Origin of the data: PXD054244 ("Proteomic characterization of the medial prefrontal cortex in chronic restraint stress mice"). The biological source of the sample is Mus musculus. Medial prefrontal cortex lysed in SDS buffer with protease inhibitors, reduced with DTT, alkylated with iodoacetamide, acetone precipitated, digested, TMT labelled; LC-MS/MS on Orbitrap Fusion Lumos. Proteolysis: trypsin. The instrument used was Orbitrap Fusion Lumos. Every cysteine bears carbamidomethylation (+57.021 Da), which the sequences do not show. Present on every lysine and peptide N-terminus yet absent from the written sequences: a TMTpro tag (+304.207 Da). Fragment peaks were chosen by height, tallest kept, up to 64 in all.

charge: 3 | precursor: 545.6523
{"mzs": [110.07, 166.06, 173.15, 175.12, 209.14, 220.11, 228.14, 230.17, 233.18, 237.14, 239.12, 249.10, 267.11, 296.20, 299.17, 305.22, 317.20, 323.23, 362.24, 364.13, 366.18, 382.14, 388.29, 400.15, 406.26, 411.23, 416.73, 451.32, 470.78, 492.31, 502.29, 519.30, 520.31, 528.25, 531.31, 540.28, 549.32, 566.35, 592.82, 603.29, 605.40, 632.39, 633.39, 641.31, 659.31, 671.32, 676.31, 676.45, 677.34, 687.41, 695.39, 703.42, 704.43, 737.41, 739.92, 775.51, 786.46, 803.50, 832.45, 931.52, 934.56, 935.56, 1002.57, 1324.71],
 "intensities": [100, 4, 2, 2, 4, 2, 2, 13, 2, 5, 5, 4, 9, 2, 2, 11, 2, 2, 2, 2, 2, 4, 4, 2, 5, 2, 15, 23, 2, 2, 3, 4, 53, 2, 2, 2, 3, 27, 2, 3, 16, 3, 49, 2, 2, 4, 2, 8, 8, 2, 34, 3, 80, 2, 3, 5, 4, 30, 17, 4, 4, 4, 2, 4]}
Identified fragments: 110.07 = Imm-H, 209.14 = internal VH-CO, 228.14 = internal NL, 237.14 = internal VH, 239.12 = internal HE-CO, 249.10 = internal HE-H2O, 267.11 = internal HE, 299.17 = internal NLA, 305.22 = cleaved tag, 364.13 = internal HED-H2O, 366.18 = internal VHE, 382.14 = internal HED, 406.26 = b1, 416.73 = y4^2+, 451.32 = y1, 470.78 = b6^2+, 492.31 = a2, 502.29 = b2-H2O, 520.31 = b2, 549.32 = y2-NH3, 566.35 = y2, 592.82 = b8^2+, 605.40 = a3, 633.39 = b3, 687.41 = b4-NH3, 695.39 = y3, 704.43 = b4, 775.51 = a5, 803.50 = b5, 832.45 = y4, 931.52 = y5, 1002.57 = y6
Putative peptide: TNLAVHEDK
Match probability: 0.99
Molecular formula: C59[13C]14H121N15[15N]4O22 | Error: +4.0 ppm | Explained intensity: 83% | Cleavages seen: 8 of 8 | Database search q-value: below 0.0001 | Order taken from the database: none